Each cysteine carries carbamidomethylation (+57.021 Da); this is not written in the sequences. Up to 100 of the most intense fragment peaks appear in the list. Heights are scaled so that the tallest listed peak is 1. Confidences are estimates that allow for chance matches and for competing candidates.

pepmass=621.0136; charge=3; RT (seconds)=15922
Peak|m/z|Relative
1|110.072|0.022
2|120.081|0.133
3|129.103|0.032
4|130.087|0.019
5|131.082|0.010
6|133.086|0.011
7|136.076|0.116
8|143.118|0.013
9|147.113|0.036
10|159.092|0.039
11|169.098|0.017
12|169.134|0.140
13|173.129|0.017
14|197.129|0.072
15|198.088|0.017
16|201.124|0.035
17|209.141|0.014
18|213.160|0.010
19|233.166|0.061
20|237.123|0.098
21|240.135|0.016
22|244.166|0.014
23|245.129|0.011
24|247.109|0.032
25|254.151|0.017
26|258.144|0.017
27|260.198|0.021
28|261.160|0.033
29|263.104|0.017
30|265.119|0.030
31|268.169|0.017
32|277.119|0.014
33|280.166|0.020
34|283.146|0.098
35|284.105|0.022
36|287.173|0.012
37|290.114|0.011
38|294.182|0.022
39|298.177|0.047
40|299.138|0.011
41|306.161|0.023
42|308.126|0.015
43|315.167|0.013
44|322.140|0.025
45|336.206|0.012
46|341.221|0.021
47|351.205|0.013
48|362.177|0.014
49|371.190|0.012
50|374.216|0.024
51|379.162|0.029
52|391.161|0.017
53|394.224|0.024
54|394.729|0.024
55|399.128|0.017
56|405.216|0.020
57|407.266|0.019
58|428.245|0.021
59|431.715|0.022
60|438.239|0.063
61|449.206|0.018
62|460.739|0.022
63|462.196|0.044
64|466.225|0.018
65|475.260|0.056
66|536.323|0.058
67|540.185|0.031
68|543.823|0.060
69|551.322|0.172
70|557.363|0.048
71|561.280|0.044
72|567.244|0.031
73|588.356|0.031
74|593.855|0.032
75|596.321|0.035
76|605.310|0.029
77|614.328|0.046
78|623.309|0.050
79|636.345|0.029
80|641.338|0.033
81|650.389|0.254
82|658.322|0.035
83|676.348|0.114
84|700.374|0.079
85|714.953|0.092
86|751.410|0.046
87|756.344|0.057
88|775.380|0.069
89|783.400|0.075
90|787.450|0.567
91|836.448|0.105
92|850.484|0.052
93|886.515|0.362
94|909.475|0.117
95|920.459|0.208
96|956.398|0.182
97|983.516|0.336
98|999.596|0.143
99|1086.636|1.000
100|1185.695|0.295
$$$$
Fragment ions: Imm-H (110.072), Imm-F (120.081), y1-H2O (129.103), y1-NH3 (130.087), Imm-Y (136.076), y1 (147.113), a2 (169.134), VT-CO internal (173.129), b2 (197.129), VT internal (201.124), LV internal (213.160), TY-CO internal (237.123), SAV-H2O internal (240.135), TY-H2O internal (247.109), SAV internal (258.144), TY internal (265.119), b3-H2O (280.166), YGS-H2O internal (290.114), y2 (294.182), b3 (298.177), YGS internal (308.126), GSAV internal (315.167), TYG internal (322.140), VHV internal (336.206), y3 (351.205), YGSA internal (379.162), y7^2 (394.224), y7^2 iso1 (394.729), LSGF internal (405.216), y4 (438.239), y10^2 (543.823), y5 (551.322), y6 (650.389), b7-H2O (658.322), y7 (787.450), y8 (886.515), y9 (999.596), y10 (1086.636), y11 (1185.695)
Best hit: PVTYGSAVSLVHVLSGFK (confidence 99%)
Calculated mass: 1860.0145 Da | Mass error: +2.4 ppm | Intensity explained: 59% | Bonds covered: 13 of 17 | Protein: Putative transmembrane protein (BN1205_069300, A0A125YJ46) | Neutral mass: 1860.019 Da | Residues the ladder does not order: P1-V2, Y4-A7

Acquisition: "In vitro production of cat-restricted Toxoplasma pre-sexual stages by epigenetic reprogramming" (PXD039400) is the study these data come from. The study covers Homo sapiens and Toxoplasma gondii RH. Peptides were produced with trypsin as the protease. MS instrument: Q Exactive HF.